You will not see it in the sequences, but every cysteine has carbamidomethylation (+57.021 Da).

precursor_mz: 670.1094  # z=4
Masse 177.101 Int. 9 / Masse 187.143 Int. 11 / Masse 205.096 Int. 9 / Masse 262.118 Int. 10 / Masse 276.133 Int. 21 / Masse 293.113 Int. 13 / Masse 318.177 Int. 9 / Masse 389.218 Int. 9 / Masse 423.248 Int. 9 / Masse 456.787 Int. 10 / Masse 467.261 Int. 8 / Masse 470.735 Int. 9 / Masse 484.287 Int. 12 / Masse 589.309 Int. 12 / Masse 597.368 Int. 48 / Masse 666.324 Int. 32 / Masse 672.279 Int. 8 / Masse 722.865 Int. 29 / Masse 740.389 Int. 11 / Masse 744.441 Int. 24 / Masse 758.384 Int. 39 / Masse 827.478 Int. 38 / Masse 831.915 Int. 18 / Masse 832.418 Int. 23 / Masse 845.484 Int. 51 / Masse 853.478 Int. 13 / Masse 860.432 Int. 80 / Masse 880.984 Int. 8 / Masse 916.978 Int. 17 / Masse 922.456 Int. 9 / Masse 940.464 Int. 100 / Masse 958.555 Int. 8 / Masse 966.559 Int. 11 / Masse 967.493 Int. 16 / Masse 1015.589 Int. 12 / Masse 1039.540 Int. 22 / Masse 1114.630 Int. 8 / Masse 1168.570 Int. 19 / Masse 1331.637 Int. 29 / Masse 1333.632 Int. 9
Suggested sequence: KLGANLFTIGFAIYEVPKEMHGNK (99%)
Calculated mass: 2676.4098 Da; Error: -0.5 ppm; Explained intensity: 87%; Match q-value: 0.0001; Precursor neutral mass: 2676.408 Da
Labelled peaks:
Masse 177.101 Int. 9 <internal GF-28> / Masse 187.143 Int. 11 <?> / Masse 205.096 Int. 9 <internal GF> / Masse 262.118 Int. 10 <?> / Masse 276.133 Int. 21 <internal GFA> / Masse 293.113 Int. 13 <internal YE> / Masse 318.177 Int. 9 <y3> / Masse 389.218 Int. 9 <internal IGFA> / Masse 423.248 Int. 9 <b8^2+> / Masse 456.787 Int. 10 <?> / Masse 467.261 Int. 8 <b5-17> / Masse 470.735 Int. 9 <y8^2+> / Masse 484.287 Int. 12 <b5> / Masse 589.309 Int. 12 <?> / Masse 597.368 Int. 48 <b6> / Masse 666.324 Int. 32 <y11^2+> / Masse 672.279 Int. 8 <?> / Masse 722.865 Int. 29 <y12^2+> / Masse 740.389 Int. 11 <?> / Masse 744.441 Int. 24 <b7> / Masse 758.384 Int. 39 <y13^2+> / Masse 827.478 Int. 38 <b8-18> / Masse 831.915 Int. 18 <y14^2+> / Masse 832.418 Int. 23 <y14^2+ isotope> / Masse 845.484 Int. 51 <b8> / Masse 853.478 Int. 13 <?> / Masse 860.432 Int. 80 <y15^2+> / Masse 880.984 Int. 8 <?> / Masse 916.978 Int. 17 <y16^2+> / Masse 922.456 Int. 9 <y8-18> / Masse 940.464 Int. 100 <y8> / Masse 958.555 Int. 8 <b9> / Masse 966.559 Int. 11 <?> / Masse 967.493 Int. 16 <y17^2+> / Masse 1015.589 Int. 12 <b10> / Masse 1039.540 Int. 22 <y9> / Masse 1114.630 Int. 8 <?> / Masse 1168.570 Int. 19 <y10> / Masse 1331.637 Int. 29 <y11> / Masse 1333.632 Int. 9 <?>

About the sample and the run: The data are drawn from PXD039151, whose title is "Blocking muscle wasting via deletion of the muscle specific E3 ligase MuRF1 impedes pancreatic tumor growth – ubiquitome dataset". In terms of species, the sample is from Mus musculus. Recorded for this sample: material: tibialis anterior muscle (pooled); extract: diGly (K-ε-GG) ubiquitin remnant peptide enrichment. The peptides result from digestion with trypsin. The mass spectrometer used was Orbitrap Fusion Lumos, with HCD as the fragmentation method.